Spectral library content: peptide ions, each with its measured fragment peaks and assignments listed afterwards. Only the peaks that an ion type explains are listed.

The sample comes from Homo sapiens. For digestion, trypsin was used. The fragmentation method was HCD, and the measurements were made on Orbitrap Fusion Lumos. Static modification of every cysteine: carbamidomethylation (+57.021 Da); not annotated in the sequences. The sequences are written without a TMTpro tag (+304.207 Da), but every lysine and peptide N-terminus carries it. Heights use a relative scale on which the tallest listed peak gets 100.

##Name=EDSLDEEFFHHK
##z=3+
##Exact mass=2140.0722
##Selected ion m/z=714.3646
110.07,46 (imm H)
120.08,33 (imm F)
245.08,7 (int DE)
275.12,7 (int HH)
285.13,7 (int FH)
294.69,31 (y2++)
305.21,13 (intact tag)
363.22,32 (y3++)
434.26,11 (b1+)
451.32,73 (y1+)
510.29,10 (y5++)
549.28,18 (b2+)
588.38,100 (y2+)
636.32,15 (b3+)
639.33,8 (y7++)
725.44,31 (y3+)
749.40,18 (b4+)
777.36,9 (b10++)
796.91,8 (y10++)
864.43,53 (b5+)
872.51,13 (y4+)
993.48,50 (b6+)
1019.58,9 (y5+)
1122.51,66 (b7+)
1241.59,10 (a8+)
1269.58,48 (b8+)
1388.65,13 (a9+)
1416.65,40 (b9+)
1553.70,8 (b10+)
END
Estimated confidence: high, 99%